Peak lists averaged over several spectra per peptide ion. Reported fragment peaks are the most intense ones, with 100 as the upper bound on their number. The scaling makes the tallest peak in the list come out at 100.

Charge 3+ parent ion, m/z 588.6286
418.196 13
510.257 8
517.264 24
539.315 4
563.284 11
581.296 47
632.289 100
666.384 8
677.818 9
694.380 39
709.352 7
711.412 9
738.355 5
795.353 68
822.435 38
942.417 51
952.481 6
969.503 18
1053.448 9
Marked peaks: y3 +QDR at 418.196, y4 +V at 517.264, y5 +D at 632.289, y6 +Y at 795.353, y7 +F at 942.417, b5 at 510.257, b6 +A at 581.296, b7 +I at 694.380, b8 +Q at 822.435, b9 +F at 969.503, y8-NH3 at 1053.448, b6-H2O at 563.284, b9-NH3 at 952.481, a7 at 666.384
Suggested sequence: LSAHTAIQFYDVQDR
Confidence in the match: 0.99
Modifications: none | Chemical formula: C78H118N22O25 | Monoisotopic mass: 1762.8638 Da | Intensity explained: 93% | Bond coverage: 8 of 14

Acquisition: Sample from Zea mays. Precursors were fragmented using CID.